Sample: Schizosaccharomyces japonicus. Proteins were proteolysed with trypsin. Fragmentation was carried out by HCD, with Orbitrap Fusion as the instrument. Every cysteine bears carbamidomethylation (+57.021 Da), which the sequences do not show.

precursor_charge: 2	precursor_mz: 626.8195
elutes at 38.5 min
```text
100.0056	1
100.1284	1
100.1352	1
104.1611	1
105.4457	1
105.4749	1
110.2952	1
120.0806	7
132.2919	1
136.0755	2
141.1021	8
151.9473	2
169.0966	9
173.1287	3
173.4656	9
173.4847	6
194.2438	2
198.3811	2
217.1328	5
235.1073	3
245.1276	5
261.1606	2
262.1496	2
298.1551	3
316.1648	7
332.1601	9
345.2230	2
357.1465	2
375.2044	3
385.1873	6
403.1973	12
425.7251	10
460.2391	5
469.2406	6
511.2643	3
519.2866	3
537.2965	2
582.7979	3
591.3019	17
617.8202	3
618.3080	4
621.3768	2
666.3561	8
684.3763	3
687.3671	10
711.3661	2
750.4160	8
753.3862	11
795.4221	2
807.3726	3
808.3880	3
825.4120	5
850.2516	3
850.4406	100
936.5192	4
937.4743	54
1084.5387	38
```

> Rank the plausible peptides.
APFSPSFSAVSR
ID confidence: 0.99
Other possibilities: n/a

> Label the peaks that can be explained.
120.0806 → immonium F
141.1021 → a2
169.0966 → b2
235.1073 → internal FS
245.1276 → y2-17
262.1496 → y2
298.1551 → b3-18
316.1648 → b3
332.1601 → internal PFS
375.2044 → a4
385.1873 → b4-18
403.1973 → b4
425.7251 → y8^2
460.2391 → y9-18^2
469.2406 → y9^2
519.2866 → y5
591.3019 → y11^2
617.8202 → p-18^2
618.3080 → p-17^2
666.3561 → y6
753.3862 → y7
850.4406 → y8
937.4743 → y9
1084.5387 → y10

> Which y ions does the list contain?
y2, y5, y6, y7, y8, y9, y10 and y11.

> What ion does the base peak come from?
m/z 850.4406 corresponds to y8, i.e. the last 8 residues (PSFSAVSR), charge 1+.

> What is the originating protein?
Zinc finger protein Cps3 (cps3, B6JY76), residues 302 to 313.

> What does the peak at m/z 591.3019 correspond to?
The identity of the m/z 591.3019 peak is y11^2: the last 11 residues (PFSPSFSAVSR), charge 2+.